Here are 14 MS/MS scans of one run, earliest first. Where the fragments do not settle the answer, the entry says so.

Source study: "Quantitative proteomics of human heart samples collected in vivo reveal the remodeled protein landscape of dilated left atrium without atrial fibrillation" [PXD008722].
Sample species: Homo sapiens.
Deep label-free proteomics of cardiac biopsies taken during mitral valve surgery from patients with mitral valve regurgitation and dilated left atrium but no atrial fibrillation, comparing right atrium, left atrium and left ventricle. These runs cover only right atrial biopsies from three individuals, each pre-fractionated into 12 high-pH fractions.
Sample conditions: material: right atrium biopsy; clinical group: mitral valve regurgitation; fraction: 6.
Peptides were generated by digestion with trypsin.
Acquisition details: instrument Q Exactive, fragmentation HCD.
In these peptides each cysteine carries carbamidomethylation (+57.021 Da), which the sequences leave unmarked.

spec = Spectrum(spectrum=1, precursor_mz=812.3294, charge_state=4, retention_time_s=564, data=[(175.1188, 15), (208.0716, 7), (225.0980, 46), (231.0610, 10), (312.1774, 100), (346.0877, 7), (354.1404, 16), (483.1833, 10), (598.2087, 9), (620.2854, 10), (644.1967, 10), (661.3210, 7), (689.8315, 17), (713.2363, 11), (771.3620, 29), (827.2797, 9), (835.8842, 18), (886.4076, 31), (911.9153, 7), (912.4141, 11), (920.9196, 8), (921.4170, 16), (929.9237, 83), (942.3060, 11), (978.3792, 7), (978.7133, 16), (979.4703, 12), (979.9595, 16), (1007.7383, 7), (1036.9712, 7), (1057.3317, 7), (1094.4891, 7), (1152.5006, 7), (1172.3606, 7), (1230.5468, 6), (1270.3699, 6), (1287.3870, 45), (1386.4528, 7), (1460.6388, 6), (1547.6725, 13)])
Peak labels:
| m/z | ion |
|---|---|
| 175.1188 | y1 +R |
| 312.1774 | y2 +H |
| 661.3210 | y10++ |
| 689.8315 | y11++ +G |
| 771.3620 | y12++ +Y |
| 835.8842 | y13++ +E |
| 886.4076 | y14++ +T |
| 929.9237 | y15++ +S |
| 620.2854 | y15+++ |
| 1036.9712 | y17++ +DV |
| 1094.4891 | y18++ +D |
| 225.0980 | b2 +SH |
| 354.1404 | b3 +E |
| 483.1833 | b4 +E |
| 598.2087 | b5 +D |
| 713.2363 | b6 +D |
| 827.2797 | b7 +N |
| 942.3060 | b8 +D |
| 1057.3317 | b9 +D |
| 1172.3606 | b10 +D |
| 1287.3870 | b11 +D |
| 644.1967 | b11++ |
| 1386.4528 | b12 +V |
| 978.3792 | b25+++ |
| 920.9196 | y15-H2O++ |
| 921.4170 | y15-NH3++ |
| 1270.3699 | b11-NH3 |
| 231.0610 | int. DD |
| 346.0877 | int. DDD |
| 978.7133 | b25+++ 13C |
First choice: SHEEDDNDDDDVSTEYGHQAHRHQDHR with an M+2 precursor, probability 0.99
Calculated mass: 3243.2859 Da | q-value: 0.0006 | From protein: Sarcoplasmic reticulum histidine-rich calcium-binding protein (HRC, P23327)

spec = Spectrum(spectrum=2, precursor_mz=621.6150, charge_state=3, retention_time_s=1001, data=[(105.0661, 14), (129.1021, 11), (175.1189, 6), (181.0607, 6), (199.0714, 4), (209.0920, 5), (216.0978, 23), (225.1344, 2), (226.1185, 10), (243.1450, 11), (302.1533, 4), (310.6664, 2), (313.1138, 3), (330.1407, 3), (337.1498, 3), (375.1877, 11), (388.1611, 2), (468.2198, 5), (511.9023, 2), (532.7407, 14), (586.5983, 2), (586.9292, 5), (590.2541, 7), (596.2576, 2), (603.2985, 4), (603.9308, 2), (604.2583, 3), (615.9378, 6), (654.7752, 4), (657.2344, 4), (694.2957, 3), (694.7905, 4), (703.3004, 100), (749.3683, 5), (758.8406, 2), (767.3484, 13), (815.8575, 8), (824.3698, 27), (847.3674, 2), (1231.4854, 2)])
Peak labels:
| m/z | ion |
|---|---|
| 175.1189 | y1 +R |
| 310.6664 | y4++ +W[+31.9898]AR |
| 749.3683 | y5 +E |
| 375.1877 | y5++ |
| 468.2198 | y7++ +AD |
| 532.7407 | y8++ +E |
| 590.2541 | y9++ +D |
| 654.7752 | y10++ +E |
| 703.3004 | y11++ +P |
| 767.3484 | y12++ +K |
| 511.9023 | y12+++ |
| 824.3698 | y13++ +N |
| 216.0978 | b2 +SQ |
| 330.1407 | b3 +N |
| 603.2985 | y4-NH3 |
| 302.1533 | y4-NH3++ |
| 847.3674 | y6-NH3 |
| 694.2957 | y11-H2O++ |
| 694.7905 | y11-NH3++ |
| 758.8406 | y12-NH3++ |
| 815.8575 | y13-NH3++ |
| 199.0714 | b2-NH3 |
| 313.1138 | b3-NH3 |
| 615.9378 | parent-NH3+++ |
| 243.1450 | int. NK |
| 657.2344 | int. PEDEAD |
First choice: SQNKPEDEADEW[+31.9898]ARR, probability 0.85; else another sequence or form, probability 0.15
Calculated mass: 1861.8191 Da | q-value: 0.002 | From protein: LIM domain-binding protein 3 (LDB3, O75112)

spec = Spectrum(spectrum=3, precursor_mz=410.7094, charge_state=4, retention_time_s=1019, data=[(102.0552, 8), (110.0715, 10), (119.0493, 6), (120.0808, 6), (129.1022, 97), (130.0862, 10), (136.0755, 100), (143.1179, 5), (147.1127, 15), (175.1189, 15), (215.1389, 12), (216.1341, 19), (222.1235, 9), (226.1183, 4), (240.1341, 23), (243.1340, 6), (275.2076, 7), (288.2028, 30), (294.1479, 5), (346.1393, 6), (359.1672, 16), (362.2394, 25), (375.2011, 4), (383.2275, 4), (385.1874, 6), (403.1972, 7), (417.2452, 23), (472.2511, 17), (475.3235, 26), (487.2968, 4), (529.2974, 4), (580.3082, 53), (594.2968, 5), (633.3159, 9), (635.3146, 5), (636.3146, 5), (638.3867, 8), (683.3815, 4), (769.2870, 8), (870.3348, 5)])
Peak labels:
| m/z | ion |
|---|---|
| 147.1127 | y1 +K |
| 275.2076 | y2 +K |
| 362.2394 | y3 +S |
| 475.3235 | y4 +I |
| 638.3867 | y5 +Y |
| 243.1340 | b2 +LE |
| 129.1022 | y1-H2O |
| 130.0862 | y1-NH3 |
| 215.1389 | a2 |
| 102.0552 | imm E |
| 110.0715 | imm H |
| 136.0755 | imm Y |
First choice: LEENHYNTYISKK with an M+1 precursor, probability 0.99
Calculated mass: 1637.8049 Da | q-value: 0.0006 | From protein: Fibroblast growth factor 1 (FGF1, P05230)

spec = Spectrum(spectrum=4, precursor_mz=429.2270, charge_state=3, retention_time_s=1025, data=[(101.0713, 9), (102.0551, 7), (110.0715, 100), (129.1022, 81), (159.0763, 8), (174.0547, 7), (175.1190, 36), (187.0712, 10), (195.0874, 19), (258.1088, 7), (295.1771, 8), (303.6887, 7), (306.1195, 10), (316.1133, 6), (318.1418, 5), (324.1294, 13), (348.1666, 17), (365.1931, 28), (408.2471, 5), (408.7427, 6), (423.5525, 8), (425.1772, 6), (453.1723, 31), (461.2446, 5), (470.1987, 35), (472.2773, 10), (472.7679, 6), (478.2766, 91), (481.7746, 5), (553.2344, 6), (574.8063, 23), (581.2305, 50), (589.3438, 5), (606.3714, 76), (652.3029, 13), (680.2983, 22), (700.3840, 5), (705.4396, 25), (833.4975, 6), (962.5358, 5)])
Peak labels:
| m/z | ion |
|---|---|
| 175.1190 | y1 +R |
| 365.1931 | y2 +W[+3.9949] |
| 478.2766 | y3 +I |
| 606.3714 | y4 +K |
| 303.6887 | y4++ |
| 705.4396 | y5 +V |
| 833.4975 | y6 +Q |
| 962.5358 | y7 +E |
| 481.7746 | y7++ |
| 574.8063 | y9++ +GE |
| 195.0874 | b2 +HG |
| 324.1294 | b3 +E |
| 453.1723 | b4 +E |
| 581.2305 | b5 +Q |
| 680.2983 | b6 +V |
| 461.2446 | b8++ +KI |
| 348.1666 | y2-NH3 |
| 589.3438 | y4-NH3 |
| 295.1771 | y4-NH3++ |
| 408.7427 | y6-NH3++ |
| 472.7679 | y7-H2O++ |
| 306.1195 | b3-H2O |
| 425.1772 | a4 |
| 553.2344 | a5 |
| 652.3029 | a6 |
| 423.5525 | parent-NH3+++ |
| 159.0763 | int. GE-CO |
| 187.0712 | int. GE |
| 258.1088 | int. EQ |
| 316.1133 | int. GEE |
| 101.0713 | imm Q |
| 102.0551 | imm E |
| 110.0715 | imm H |
First choice: HGEEQVKIW[+3.9949]R, probability 0.90
Calculated mass: 1284.6575 Da | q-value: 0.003 | From protein: Phosphoglycerate mutase 2 (PGAM2, P15259)

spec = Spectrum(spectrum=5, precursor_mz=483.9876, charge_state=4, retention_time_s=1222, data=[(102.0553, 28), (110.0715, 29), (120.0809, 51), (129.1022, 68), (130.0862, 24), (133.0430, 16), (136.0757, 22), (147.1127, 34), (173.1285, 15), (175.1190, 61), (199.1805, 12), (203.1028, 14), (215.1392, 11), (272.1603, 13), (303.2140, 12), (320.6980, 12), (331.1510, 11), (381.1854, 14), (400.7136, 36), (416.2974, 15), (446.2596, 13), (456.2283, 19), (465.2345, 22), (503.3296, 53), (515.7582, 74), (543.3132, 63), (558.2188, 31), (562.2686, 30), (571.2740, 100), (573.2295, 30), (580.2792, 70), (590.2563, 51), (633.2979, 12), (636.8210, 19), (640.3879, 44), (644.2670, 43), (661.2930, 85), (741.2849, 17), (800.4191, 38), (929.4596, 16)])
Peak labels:
| m/z | ion |
|---|---|
| 175.1190 | y1 +R |
| 303.2140 | y2 +K |
| 416.2974 | y3 +L |
| 503.3296 | y4 +S |
| 640.3879 | y5 +H |
| 320.6980 | y5++ |
| 800.4191 | y6 +C |
| 400.7136 | y6++ |
| 929.4596 | y7 +E |
| 465.2345 | y7++ |
| 515.7582 | y8++ +T |
| 580.2792 | y9++ +E |
| 636.8210 | y10++ +L |
| 590.2563 | b4 |
| 661.2930 | b5 +A |
| 331.1510 | b5++ |
| 456.2283 | y7-H2O++ |
| 571.2740 | y9-H2O++ |
| 573.2295 | b4-NH3 |
| 644.2670 | b5-NH3 |
| 633.2979 | a5 |
| 102.0553 | imm E |
| 110.0715 | imm H |
| 133.0430 | imm C(cam) |
First choice: KEW[+31.9898]NALETECHSLKR, probability 0.85; else another sequence or form, probability 0.15
Calculated mass: 1931.9160 Da | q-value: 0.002 | From protein: Sarcolemmal membrane-associated protein (SLMAP, Q14BN4)

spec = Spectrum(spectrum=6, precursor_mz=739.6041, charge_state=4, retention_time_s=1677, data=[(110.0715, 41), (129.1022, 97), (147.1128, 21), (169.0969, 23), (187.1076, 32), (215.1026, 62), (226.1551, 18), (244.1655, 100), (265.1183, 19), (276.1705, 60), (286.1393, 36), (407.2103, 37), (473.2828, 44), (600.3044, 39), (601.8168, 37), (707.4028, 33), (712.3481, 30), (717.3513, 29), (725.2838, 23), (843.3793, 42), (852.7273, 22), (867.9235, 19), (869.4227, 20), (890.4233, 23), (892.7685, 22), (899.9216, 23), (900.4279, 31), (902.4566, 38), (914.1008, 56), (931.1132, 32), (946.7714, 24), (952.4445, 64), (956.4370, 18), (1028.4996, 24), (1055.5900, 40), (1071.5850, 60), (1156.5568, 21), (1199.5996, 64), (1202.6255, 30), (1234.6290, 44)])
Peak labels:
| m/z | ion |
|---|---|
| 473.2828 | y4 |
| 717.3513 | y6 +ED |
| 1199.5996 | y10 |
| 600.3044 | y10++ |
| 712.3481 | y12++ +SH |
| 843.3793 | y14++ +M[+15.9949]D |
| 899.9216 | y15++ +L |
| 852.7273 | y21+++ |
| 890.4233 | y22+++ +L |
| 914.1008 | y23+++ +A |
| 952.4445 | y24+++ +D |
| 215.1026 | b2 +VD |
| 286.1393 | b3 +A |
| 407.2103 | b7++ |
| 1028.4996 | b9 +SQ |
| 1156.5568 | b10 +Q |
| 867.9235 | y15-CH4SO++ |
| 187.1076 | a2 |
| 110.0715 | imm H |
| 900.4279 | y15++ 13C |
First choice: VDALERESQQLM[+15.9949]DSHPEQKEDIGQR with an M+1 precursor, probability 0.99
Calculated mass: 2953.3836 Da | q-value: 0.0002 | From protein: Spectrin beta chain, erythrocytic (SPTB, P11277)

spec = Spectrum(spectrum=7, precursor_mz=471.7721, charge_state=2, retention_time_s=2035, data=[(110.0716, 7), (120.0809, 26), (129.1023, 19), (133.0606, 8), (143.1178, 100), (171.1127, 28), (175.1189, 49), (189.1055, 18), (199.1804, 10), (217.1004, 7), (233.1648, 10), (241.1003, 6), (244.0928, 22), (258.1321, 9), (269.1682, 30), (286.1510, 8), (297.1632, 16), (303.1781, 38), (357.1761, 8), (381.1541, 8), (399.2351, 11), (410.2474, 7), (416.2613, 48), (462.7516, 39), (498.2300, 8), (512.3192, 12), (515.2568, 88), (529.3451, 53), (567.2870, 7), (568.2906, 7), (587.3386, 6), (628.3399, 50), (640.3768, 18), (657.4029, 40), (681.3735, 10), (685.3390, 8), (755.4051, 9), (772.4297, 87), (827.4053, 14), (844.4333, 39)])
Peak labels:
| m/z | ion |
|---|---|
| 175.1189 | y1 +R |
| 303.1781 | y2 +Q |
| 416.2613 | y3 +I |
| 529.3451 | y4 +L |
| 657.4029 | y5 +Q |
| 772.4297 | y6 +D |
| 171.1127 | b2 +GL |
| 286.1510 | y2-NH3 |
| 399.2351 | y3-NH3 |
| 512.3192 | y4-NH3 |
| 755.4051 | y6-NH3 |
| 143.1178 | a2 |
| 244.0928 | int. DQ |
| 357.1761 | int. LDQ |
First choice: GLDQLIQR, probability 0.90
Calculated mass: 941.5294 Da

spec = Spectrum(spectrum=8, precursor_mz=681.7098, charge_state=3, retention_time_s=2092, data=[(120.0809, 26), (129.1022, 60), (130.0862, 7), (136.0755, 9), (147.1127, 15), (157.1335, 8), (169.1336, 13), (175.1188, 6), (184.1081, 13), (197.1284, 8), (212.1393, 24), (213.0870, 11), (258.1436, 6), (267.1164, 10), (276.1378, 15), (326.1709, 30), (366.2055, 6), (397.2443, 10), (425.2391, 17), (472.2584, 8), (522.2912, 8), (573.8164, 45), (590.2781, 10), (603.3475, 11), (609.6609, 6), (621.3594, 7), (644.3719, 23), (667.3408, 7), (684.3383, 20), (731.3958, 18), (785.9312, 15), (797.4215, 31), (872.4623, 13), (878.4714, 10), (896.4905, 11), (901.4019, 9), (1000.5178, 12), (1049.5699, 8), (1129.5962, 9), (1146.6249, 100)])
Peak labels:
| m/z | ion |
|---|---|
| 147.1127 | y1 +K |
| 603.3475 | y5 |
| 1049.5699 | y9 |
| 1146.6249 | y10 +P |
| 573.8164 | y10++ |
| 785.9312 | y14++ |
| 276.1378 | b2 +M[+15.9949]K |
| 472.2584 | b4 +PV |
| 684.3383 | b6 +PD |
| 797.4215 | b7 +L |
| 896.4905 | b8 +V |
| 129.1022 | y1-H2O |
| 130.0862 | y1-NH3 |
| 258.1436 | y2-NH3 |
| 1129.5962 | y10-NH3 |
| 212.1393 | b2-CH4SO |
| 878.4714 | b8-H2O |
| 169.1336 | int. PV-CO |
| 197.1284 | int. PV |
| 213.0870 | int. PD |
| 326.1709 | int. PDL |
| 425.2391 | int. VPDL |
| 522.2912 | int. PVPDL |
| 621.3594 | int. PVPDLV |
| 120.0809 | imm F |
First choice: M[+15.9949]KPVPDLVPGNFKSQLQK with an M+1 precursor, probability 0.90
Calculated mass: 2041.1030 Da | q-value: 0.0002 | From protein: Fibrinogen alpha chain (FGA, P02671)

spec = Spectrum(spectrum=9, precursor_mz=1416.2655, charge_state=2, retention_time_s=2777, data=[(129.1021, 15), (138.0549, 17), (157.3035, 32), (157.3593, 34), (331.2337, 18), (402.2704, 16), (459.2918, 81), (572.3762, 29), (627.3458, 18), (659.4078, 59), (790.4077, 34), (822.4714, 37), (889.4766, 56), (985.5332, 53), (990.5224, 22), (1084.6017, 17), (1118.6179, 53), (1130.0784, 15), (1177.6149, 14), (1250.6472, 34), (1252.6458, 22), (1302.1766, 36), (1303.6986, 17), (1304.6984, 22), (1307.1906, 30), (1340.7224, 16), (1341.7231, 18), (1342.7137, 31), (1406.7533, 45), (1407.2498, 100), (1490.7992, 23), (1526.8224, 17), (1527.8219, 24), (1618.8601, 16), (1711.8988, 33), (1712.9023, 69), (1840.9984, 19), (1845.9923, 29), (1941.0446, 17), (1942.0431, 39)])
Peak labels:
| m/z | ion |
|---|---|
| 331.2337 | y3 +LAK |
| 402.2704 | y4 +A |
| 459.2918 | y5 +G |
| 572.3762 | y6 +I |
| 659.4078 | y7 +S |
| 822.4714 | y8 +Y |
| 985.5332 | y9 +Y |
| 1084.6017 | y10 +V |
| 1340.7224 | y12 +QQ |
| 1526.8224 | y14 +SV |
| 1712.9023 | y16 +GQ[+0.9840] |
| 1840.9984 | y17 +K |
| 1942.0431 | y18 +T |
| 1252.6458 | y23++ |
| 1302.1766 | y24++ +V |
| 627.3458 | b6 |
| 790.4077 | b7 +Y |
| 889.4766 | b8 +V |
| 990.5224 | b9 +T |
| 1118.6179 | b10 +K |
| 1304.6984 | b12 +GQ[+0.9840] |
| 1490.7992 | b14 +SV |
| 1618.8601 | b15 +Q |
| 1845.9923 | b17 +QV |
| 1130.0784 | b20++ +YYS |
| 1250.6472 | b23++ +IGA |
| 1307.1906 | b24++ +L |
| 1342.7137 | b25++ +A |
| 129.1021 | y1-H2O |
| 1177.6149 | b21-H2O++ |
| 1406.7533 | parent-H2O++ |
| 1407.2498 | parent-NH3++ |
| 1341.7231 | y12 13C |
| 1527.8219 | y14 13C |
First choice: VKVGNEYVTKGQ[+0.9840]SVQQVYYSIGALAK with an M+1 precursor, probability 0.85; else another sequence or form, probability 0.15
Calculated mass: 2829.4913 Da | From protein: Myosin-6 (MYH6, P13533)

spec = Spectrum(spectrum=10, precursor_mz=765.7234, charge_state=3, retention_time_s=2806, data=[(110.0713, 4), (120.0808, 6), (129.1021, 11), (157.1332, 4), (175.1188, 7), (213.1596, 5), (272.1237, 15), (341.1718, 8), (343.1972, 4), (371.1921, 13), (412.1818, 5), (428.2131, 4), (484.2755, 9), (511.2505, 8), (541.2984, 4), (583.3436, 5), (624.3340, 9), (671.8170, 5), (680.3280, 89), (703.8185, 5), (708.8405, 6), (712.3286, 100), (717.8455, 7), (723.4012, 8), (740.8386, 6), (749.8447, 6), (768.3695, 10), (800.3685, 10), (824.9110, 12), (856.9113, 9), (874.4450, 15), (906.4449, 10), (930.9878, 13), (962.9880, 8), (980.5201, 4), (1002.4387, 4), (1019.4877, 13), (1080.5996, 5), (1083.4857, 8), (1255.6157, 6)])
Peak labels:
| m/z | ion |
|---|---|
| 175.1188 | y1 +R |
| 1083.4857 | y10 |
| 749.8447 | y13++ +GW[+15.9949]R |
| 800.3685 | y14++ +T |
| 856.9113 | y15++ +L |
| 906.4449 | y16++ +V |
| 962.9880 | y17++ +I |
| 272.1237 | b3 +GDV |
| 371.1921 | b4 +V |
| 484.2755 | b5 +I |
| 583.3436 | b6 +V |
| 1019.4877 | y10-CH4SO |
| 712.3286 | y12-H2O++ |
| 717.8455 | y13-CH4SO++ |
| 740.8386 | y13-H2O++ |
| 768.3695 | y14-CH4SO++ |
| 824.9110 | y15-CH4SO++ |
| 874.4450 | y16-CH4SO++ |
| 930.9878 | y17-CH4SO++ |
| 343.1972 | a4 |
| 213.1596 | int. VI |
| 120.0808 | imm F |
First choice: GDVVIVLTGW[+15.9949]RPGSGFTNTM[+15.9949]R, probability 0.25; else GDVVIVLTGW[+15.9949]RP[+15.9949]GSGFTNTMR, probability 0.10; else another sequence or form, probability 0.65
The site of the modification is ambiguous.

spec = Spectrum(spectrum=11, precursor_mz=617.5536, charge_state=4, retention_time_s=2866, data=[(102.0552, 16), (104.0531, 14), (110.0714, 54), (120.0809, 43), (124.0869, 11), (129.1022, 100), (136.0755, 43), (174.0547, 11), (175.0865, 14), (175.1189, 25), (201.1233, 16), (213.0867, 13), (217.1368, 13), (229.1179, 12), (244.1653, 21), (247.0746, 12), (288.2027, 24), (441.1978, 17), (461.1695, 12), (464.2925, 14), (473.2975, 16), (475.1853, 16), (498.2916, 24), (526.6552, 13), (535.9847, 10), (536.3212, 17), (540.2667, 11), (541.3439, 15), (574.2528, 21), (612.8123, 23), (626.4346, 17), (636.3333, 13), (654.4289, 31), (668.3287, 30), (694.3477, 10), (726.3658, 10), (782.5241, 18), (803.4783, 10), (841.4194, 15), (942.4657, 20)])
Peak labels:
| m/z | ion |
|---|---|
| 244.1653 | y2 +PK |
| 612.8123 | y10++ |
| 247.0746 | b2 +MD |
| 475.1853 | b4 +ID |
| 574.2528 | b5 +V |
| 129.1022 | y1-H2O |
| 668.3287 | y11-NH3++ |
| 441.1978 | int. PDVE |
| 540.2667 | int. PDVEV |
| 102.0552 | imm E |
| 104.0531 | imm M |
| 110.0714 | imm H |
First choice: MDIDVPDVEVQGPDWHLKM[+15.9949]PK with an M+2 precursor, probability 0.70; else MDIDVPDVEVQGPDW[+15.9949]HLKMPK with an M+2 precursor, probability 0.15; else another sequence or form, probability 0.15
The site of the modification is ambiguous.
From protein: Neuroblast differentiation-associated protein AHNAK (AHNAK, Q09666)

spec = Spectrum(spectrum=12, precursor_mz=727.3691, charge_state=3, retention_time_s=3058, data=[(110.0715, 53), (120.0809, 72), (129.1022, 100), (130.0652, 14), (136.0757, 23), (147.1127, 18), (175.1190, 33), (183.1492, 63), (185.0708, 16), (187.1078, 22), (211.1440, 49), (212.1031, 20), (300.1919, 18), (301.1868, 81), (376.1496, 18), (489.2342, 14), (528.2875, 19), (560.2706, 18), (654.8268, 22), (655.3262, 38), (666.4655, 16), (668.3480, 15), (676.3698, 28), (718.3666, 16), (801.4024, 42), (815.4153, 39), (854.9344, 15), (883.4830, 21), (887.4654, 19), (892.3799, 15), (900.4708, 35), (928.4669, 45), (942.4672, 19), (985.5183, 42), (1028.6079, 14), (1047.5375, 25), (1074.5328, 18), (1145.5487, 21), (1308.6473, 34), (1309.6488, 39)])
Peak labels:
| m/z | ion |
|---|---|
| 175.1190 | y1 +R |
| 668.3480 | y5 |
| 815.4153 | y6 +F |
| 985.5183 | y8 +GI |
| 1145.5487 | y9 +C |
| 676.3698 | b6 |
| 887.4654 | b8 +PN |
| 110.0715 | imm H |
| 120.0809 | imm F |
First choice: KLM[+15.9949]SSLPNFCGIFNHLER with an M+1 precursor, probability 0.90
Calculated mass: 2178.0714 Da | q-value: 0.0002 | From protein: KH domain-containing RNA-binding protein QKI (QKI, Q96PU8)

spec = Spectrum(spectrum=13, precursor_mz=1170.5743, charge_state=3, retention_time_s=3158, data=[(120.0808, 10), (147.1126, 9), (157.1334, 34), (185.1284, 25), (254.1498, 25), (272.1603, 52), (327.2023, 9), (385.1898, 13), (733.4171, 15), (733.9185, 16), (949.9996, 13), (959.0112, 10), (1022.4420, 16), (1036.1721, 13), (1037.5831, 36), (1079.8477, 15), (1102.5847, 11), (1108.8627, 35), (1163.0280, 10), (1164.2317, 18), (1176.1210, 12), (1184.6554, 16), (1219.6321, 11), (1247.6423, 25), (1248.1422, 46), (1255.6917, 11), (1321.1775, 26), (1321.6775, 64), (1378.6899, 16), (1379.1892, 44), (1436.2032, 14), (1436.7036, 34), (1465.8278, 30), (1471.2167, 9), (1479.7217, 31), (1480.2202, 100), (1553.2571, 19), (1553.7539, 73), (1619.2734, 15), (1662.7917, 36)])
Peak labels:
| m/z | ion |
|---|---|
| 147.1126 | y1 +K |
| 1037.5831 | y11 |
| 1184.6554 | y12 +F |
| 1255.6917 | y13 +A |
| 1465.8278 | y15 +PL |
| 733.4171 | y15++ |
| 1247.6423 | y24++ |
| 1321.1775 | y25++ +F |
| 1378.6899 | y26++ +D |
| 1436.2032 | y27++ +D |
| 1479.7217 | y28++ +S |
| 1553.2571 | y29++ +F |
| 185.1284 | b2 +AL |
| 272.1603 | b3 +S |
| 949.9996 | y19-NH3++ |
| 1471.2167 | y28-NH3++ |
| 254.1498 | b3-H2O |
| 385.1898 | b4-H2O |
| 157.1334 | a2 |
| 1164.2317 | parent-NH3+++ |
| 120.0808 | imm F |
| 733.9185 | y15++ 13C |
| 1248.1422 | y24++ 13C |
| 1321.6775 | y25++ 13C |
| 1379.1892 | y26++ 13C |
| 1436.7036 | y27++ 13C |
| 1480.2202 | y28++ 13C |
| 1553.7539 | y29++ 13C |
First choice: ALSMFSDDFGSFMRPHSEPLAFPARPGGAGNIK with an M+2 precursor, probability 0.90
Calculated mass: 3506.6864 Da | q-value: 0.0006 | From protein: Heat shock protein beta-7 (HSPB7, Q9UBY9)

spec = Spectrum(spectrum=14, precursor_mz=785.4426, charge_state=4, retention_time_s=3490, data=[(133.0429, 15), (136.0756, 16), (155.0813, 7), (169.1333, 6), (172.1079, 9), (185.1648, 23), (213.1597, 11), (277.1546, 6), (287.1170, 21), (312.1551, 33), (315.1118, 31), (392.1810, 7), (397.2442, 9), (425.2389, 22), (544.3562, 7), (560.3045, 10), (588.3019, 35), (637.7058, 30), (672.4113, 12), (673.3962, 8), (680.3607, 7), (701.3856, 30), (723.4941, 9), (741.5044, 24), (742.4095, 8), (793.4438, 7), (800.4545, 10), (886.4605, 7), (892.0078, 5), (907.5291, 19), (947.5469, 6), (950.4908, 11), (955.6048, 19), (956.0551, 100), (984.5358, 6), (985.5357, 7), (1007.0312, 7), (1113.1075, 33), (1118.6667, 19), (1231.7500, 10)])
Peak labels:
| m/z | ion |
|---|---|
| 544.3562 | y4 |
| 672.4113 | y5 +Q |
| 955.6048 | y8 +GIL |
| 1118.6667 | y9 +Y |
| 1231.7500 | y10 +L |
| 907.5291 | y16++ |
| 956.0551 | y17++ +P |
| 637.7058 | y17+++ |
| 1113.1075 | y20++ +PGC |
| 742.4095 | y20+++ |
| 213.1597 | b2 +IV |
| 800.4545 | b7 |
| 947.5469 | y17-NH3++ |
| 185.1648 | a2 |
| 155.0813 | int. PG |
| 277.1546 | int. IY |
| 312.1551 | int. PVD |
| 315.1118 | int. PGC |
| 392.1810 | int. DIY |
| 425.2389 | int. PVDI |
| 588.3019 | int. PVDIY |
| 701.3856 | int. PVDIYI |
| 133.0429 | imm C(cam) |
| 136.0756 | imm Y |
First choice: IVPVDIYIPGCPPTAEALLYGILQLQRK with an M+1 precursor, probability 0.90
Calculated mass: 3136.7359 Da | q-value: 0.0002 | From protein: NADH dehydrogenase [ubiquinone] iron-sulfur protein 7, mitochondrial (NDUFS7, O75251)